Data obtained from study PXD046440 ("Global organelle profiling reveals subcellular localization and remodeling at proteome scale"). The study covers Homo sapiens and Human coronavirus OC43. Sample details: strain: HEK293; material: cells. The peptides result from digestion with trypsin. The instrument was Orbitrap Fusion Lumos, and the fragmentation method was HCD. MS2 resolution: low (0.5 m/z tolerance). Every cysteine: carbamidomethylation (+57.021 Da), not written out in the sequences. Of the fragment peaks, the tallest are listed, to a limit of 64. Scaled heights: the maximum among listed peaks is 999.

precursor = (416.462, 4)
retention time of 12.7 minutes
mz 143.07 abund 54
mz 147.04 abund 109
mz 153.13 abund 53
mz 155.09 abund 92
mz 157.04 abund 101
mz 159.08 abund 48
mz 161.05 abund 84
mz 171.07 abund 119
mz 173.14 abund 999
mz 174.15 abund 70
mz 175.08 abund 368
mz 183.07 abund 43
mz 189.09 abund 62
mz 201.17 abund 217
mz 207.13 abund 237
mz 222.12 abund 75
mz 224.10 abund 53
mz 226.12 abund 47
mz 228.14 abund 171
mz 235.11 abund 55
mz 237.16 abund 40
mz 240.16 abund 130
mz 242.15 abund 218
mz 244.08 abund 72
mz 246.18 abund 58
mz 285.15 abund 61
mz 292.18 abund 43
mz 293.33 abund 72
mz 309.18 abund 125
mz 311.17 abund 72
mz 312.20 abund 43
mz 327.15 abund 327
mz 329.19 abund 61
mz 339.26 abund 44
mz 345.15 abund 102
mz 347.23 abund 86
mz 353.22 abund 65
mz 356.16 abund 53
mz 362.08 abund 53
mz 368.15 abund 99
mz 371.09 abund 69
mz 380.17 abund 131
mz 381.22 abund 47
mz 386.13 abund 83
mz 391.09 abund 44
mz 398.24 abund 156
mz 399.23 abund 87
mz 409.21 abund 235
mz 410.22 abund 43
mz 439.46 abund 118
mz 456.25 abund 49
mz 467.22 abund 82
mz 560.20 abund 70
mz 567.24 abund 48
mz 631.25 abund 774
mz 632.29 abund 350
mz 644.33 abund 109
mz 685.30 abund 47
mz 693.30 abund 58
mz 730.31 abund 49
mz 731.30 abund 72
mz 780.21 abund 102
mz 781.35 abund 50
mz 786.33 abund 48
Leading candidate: TSGREPSAPSGNLPHR, very strong
Modified residues: none
Elemental formula: C68H111N25O24
Calculated mass: 1661.8234 Da
Explained intensity: 31%
From protein: UPF0606 protein KIAA1549 (KIAA1549, Q9HCM3)
Protein positions: 1886-1901
Species: Homo sapiens
Precursor neutral mass: 1661.819 Da
Residues whose order the peaks leave open: T1-S2, E5-A8, G11-L13, P14-H15
Fragment annotation:
mz 143.07 abund 54 [?]
mz 147.04 abund 109 [?]
mz 153.13 abund 53 [?]
mz 155.09 abund 92 [?]
mz 157.04 abund 101 [y1-H2O or y2++]
mz 159.08 abund 48 [?]
mz 161.05 abund 84 [a2]
mz 171.07 abund 119 [b2-H2O]
mz 173.14 abund 999 [?]
mz 174.15 abund 70 [?]
mz 175.08 abund 368 [y1]
mz 183.07 abund 43 [?]
mz 189.09 abund 62 [b2]
mz 201.17 abund 217 [?]
mz 207.13 abund 237 [?]
mz 222.12 abund 75 [?]
mz 224.10 abund 53 [?]
mz 226.12 abund 47 [?]
mz 228.14 abund 171 [b3-H2O]
mz 235.11 abund 55 [?]
mz 237.16 abund 40 [?]
mz 240.16 abund 130 [?]
mz 242.15 abund 218 [?]
mz 244.08 abund 72 [?]
mz 246.18 abund 58 [b3]
mz 285.15 abund 61 [?]
mz 292.18 abund 43 [?]
mz 293.33 abund 72 [?]
mz 309.18 abund 125 [?]
mz 311.17 abund 72 [?]
mz 312.20 abund 43 [?]
mz 327.15 abund 327 [?]
mz 329.19 abund 61 [?]
mz 339.26 abund 44 [?]
mz 345.15 abund 102 [?]
mz 347.23 abund 86 [y6++]
mz 353.22 abund 65 [?]
mz 356.16 abund 53 [?]
mz 362.08 abund 53 [?]
mz 368.15 abund 99 [?]
mz 371.09 abund 69 [?]
mz 380.17 abund 131 [?]
mz 381.22 abund 47 [?]
mz 386.13 abund 83 [?]
mz 391.09 abund 44 [?]
mz 398.24 abund 156 [?]
mz 399.23 abund 87 [?]
mz 409.21 abund 235 [y3]
mz 410.22 abund 43 [y3 iso1]
mz 439.46 abund 118 [y8++]
mz 456.25 abund 49 [?]
mz 467.22 abund 82 [?]
mz 560.20 abund 70 [?]
mz 567.24 abund 48 [?]
mz 631.25 abund 774 [y12++]
mz 632.29 abund 350 [?]
mz 644.33 abund 109 [?]
mz 685.30 abund 47 [?]
mz 693.30 abund 58 [y6]
mz 730.31 abund 49 [?]
mz 731.30 abund 72 [?]
mz 780.21 abund 102 [y7]
mz 781.35 abund 50 [?]
mz 786.33 abund 48 [b8]